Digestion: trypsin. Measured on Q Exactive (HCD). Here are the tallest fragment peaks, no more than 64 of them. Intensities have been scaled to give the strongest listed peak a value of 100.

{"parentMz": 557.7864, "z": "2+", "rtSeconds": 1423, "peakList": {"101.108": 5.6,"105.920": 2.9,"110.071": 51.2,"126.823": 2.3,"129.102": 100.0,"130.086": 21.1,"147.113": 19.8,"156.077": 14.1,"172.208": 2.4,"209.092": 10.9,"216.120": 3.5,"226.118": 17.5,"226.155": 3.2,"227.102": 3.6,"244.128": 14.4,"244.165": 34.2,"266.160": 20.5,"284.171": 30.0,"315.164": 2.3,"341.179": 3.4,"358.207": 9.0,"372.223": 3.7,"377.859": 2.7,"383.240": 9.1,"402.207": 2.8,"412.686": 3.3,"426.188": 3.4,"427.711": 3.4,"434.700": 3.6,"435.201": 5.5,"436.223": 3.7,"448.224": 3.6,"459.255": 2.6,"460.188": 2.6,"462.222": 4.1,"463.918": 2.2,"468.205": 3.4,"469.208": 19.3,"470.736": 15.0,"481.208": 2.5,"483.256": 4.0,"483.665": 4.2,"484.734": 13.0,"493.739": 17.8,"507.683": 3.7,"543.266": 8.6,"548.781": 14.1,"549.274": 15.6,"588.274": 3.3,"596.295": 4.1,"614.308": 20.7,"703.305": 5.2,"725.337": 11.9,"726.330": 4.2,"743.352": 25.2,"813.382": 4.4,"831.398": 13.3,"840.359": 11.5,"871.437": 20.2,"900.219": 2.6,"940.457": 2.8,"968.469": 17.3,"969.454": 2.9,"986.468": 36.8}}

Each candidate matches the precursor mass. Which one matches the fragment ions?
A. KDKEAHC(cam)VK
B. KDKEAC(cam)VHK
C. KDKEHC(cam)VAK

B: KDKEAC(cam)VHK. Matches (b and y ions) = 13 for A, 15 for B and 11 for C.

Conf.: 99%
Ions assigned: 101.108 a1 | 110.071 immonium H | 129.102 y1-H2O | 130.086 y1-NH3 | 147.113 y1 | 226.118 b2-H2O | 227.102 b2-NH3 | 244.128 b2 | 266.160 y2-H2O | 284.171 y2 | 372.223 b3 | 383.240 y3 | 427.711 y7-NH3^2+ | 436.223 y7^2+ | 460.188 int EAC(cam)V | 483.256 b4-H2O | 484.734 b8^2+ | 493.739 y8^2+ | 543.266 y4 | 548.781 precursor-H2O^2+ | 549.274 precursor-NH3^2+ | 614.308 y5 | 725.337 y6-H2O | 726.330 y6-NH3 | 743.352 y6 | 813.382 b7-H2O | 831.398 b7 | 871.437 y7 | 968.469 b8 | 969.454 y8-NH3 | 986.468 y8